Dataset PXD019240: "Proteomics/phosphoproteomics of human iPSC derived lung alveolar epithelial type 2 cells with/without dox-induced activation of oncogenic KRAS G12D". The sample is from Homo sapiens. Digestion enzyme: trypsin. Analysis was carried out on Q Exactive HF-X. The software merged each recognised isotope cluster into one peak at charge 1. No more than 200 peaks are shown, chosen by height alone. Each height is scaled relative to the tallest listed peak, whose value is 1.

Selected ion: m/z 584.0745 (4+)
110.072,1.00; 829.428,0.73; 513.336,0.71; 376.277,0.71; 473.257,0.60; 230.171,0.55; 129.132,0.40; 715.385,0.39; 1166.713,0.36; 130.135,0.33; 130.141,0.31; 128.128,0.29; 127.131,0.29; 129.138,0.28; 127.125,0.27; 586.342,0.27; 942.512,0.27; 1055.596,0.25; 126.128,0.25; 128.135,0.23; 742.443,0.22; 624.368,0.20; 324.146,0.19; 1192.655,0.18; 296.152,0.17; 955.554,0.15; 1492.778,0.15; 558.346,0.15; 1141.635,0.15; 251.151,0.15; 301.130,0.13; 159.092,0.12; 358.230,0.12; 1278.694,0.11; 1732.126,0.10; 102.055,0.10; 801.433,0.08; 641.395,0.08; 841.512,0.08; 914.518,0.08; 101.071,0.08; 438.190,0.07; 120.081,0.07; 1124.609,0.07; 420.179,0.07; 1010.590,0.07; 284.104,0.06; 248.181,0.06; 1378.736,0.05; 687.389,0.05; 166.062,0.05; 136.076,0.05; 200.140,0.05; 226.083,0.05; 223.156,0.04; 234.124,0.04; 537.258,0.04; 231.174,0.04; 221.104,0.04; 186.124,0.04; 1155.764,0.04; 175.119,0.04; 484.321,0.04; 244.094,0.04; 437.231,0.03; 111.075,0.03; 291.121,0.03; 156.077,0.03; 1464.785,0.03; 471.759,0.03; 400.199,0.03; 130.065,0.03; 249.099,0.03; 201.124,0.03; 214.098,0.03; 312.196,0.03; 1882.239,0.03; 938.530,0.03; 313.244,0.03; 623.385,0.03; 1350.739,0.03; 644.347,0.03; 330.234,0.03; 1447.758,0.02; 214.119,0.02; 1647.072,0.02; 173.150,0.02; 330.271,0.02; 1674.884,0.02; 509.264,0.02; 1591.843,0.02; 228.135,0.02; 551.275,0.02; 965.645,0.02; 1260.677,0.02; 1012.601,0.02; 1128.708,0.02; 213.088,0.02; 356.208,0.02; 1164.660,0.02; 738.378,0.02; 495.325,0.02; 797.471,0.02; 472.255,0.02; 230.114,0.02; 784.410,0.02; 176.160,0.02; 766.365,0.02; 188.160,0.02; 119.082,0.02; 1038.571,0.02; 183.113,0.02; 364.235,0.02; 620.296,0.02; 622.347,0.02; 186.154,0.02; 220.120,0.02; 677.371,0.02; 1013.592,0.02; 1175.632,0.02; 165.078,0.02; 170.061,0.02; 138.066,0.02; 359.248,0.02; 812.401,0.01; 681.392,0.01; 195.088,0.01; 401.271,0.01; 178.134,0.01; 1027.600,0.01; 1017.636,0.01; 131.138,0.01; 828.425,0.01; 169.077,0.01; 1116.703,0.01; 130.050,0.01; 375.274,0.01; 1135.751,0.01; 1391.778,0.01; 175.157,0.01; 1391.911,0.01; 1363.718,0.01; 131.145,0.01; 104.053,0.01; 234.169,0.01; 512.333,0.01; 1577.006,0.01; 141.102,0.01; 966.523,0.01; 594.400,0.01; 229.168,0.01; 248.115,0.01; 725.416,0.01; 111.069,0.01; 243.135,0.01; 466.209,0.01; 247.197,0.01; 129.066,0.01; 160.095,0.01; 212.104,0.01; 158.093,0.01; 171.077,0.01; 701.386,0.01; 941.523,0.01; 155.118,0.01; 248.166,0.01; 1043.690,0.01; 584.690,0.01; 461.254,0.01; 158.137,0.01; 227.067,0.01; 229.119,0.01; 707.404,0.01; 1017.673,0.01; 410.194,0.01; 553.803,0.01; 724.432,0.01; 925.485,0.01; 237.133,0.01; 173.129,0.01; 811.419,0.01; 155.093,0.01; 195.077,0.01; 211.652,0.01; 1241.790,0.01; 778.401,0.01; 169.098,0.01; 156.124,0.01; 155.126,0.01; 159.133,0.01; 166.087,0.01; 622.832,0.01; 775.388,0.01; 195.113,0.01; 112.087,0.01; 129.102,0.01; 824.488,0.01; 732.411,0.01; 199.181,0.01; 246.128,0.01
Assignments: y1 376.277; y2 513.336; y3 641.395; y4 742.443; y5 841.512; y6 955.554; y7 1141.635; y8 1278.694; y9 1391.778; b1 358.230; b2 473.257; b3 586.342; b4 715.385; b5 829.428; b6 942.512; b7 1055.596; b8 1192.655; b9 1378.736; b10 1492.778; b11 1591.843; y1-NH3 359.248; y2-H2O 495.325; y3-H2O 623.385; y3-NH3 624.368; y4-H2O 724.432; y4-NH3 725.416; y5-NH3 824.488; y6-NH3 938.530; y7-NH3 1124.609; y8-H2O 1260.677; y9-H2O++ 687.389; b5-H2O 811.419; b5-NH3 812.401; b6-NH3 925.485; b7-NH3 1038.571; b8-NH3 1175.632; b10-NH3++ 738.378; b12-H2O 1674.884; a1 330.234; a3 558.346; a5 801.433; a6 914.518; a7 1027.600; a8 1164.660; a9 1350.739; a10 1464.785; int(VT-CO) 173.129; int(VT-H2O) 183.113; int(NV-CO) 186.124; int(NI-CO) 200.140; int(VT) 201.124; int(TQ-H2O) 212.104; int(NV) 214.119; int(LH-CO) 223.156; int(EN-H2O) 226.083; int(NI) 228.135; int(DI) 229.119; int(TQ) 230.114; int(IE) 243.135; int(EN) 244.094; int(LH) 251.151; int(HW-CO) 296.152; int(WN) 301.130; int(HW) 324.146; int(ILH) 364.235; int(WNV) 400.199; int(LHW) 437.231; int(HWN) 438.190; int(HWNV) 537.258; int(LHWN) 551.275; imm. Q 101.071; imm. E 102.055; imm. H 110.072; imm. W 159.092; tag ion 230.171; tag reporter 126.128; tag reporter 127.125; tag reporter 127.131; tag reporter 128.128; tag reporter 128.135; tag reporter 129.132; tag reporter 129.138; tag reporter 130.135; tag reporter 130.141; tag reporter 131.138; tag reporter 131.145; imm. H iso1 111.075; imm. W iso1 160.095; tag ion iso1 231.174
Candidates, best first:
  [TMT6plex]-QDIENILHWNVTQHK[TMT6plex]: 0.99
Mods: a TMT 6/10/11-plex tag on the N-terminus and a TMT 6/10/11-plex tag on K15 | Error: -0.2 ppm | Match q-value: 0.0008 | Source protein: Cytoplasmic aconitate hydratase (ACO1, P21399) | Protein positions: 58-72 | Protein's organism: Homo sapiens | Residues the ladder does not order: none